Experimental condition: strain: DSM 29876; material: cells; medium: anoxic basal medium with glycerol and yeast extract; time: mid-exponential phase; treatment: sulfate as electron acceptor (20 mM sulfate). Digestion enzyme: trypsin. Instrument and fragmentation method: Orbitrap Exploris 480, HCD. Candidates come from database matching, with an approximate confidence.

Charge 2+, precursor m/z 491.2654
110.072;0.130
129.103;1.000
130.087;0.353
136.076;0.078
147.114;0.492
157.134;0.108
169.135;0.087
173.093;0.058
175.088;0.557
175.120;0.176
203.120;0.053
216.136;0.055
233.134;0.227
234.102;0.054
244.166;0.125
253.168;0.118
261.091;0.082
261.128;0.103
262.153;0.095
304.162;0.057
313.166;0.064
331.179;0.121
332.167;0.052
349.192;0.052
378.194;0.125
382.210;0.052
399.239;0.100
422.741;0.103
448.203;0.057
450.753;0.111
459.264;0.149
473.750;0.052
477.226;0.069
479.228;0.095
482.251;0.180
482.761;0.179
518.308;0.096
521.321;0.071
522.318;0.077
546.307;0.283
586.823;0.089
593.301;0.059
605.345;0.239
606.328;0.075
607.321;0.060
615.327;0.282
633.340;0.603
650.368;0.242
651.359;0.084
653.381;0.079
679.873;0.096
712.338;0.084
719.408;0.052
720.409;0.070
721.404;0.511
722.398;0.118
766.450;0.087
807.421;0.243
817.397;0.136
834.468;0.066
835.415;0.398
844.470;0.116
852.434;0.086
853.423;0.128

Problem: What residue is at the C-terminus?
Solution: The residue is lysine (K).

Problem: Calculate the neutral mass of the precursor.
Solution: 980.516 Da, from (m/z − 1.00728) × 2.

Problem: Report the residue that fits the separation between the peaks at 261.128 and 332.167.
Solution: They sit 71.039 apart, and that matches alanine (A) (residue mass 71.037).

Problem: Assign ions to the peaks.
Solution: 129.103 -> y1-H2O, 130.087 -> y1-NH3, 147.114 -> y1, 233.134 -> a2, 261.128 -> b2, 332.167 -> b3, 459.264 -> precursor-CH4SO^2+, 482.251 -> precursor-H2O^2+, 521.321 -> y4, 633.340 -> y5-NH3, 650.368 -> y5, 721.404 -> y6, 807.421 -> a7, 817.397 -> b7-H2O, 835.415 -> b7

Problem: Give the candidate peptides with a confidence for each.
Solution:
- M(+15.99)LAEFRAK (secure)

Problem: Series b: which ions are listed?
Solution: b2, b3 and b7.

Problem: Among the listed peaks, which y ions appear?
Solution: y1, y4, y5 and y6.

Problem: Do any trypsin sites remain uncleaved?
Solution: 1, C-terminal to R6.

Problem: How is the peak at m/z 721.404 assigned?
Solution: Assignment for m/z 721.404: y6, i.e. the last 6 residues (AEFRAK), charge 1+.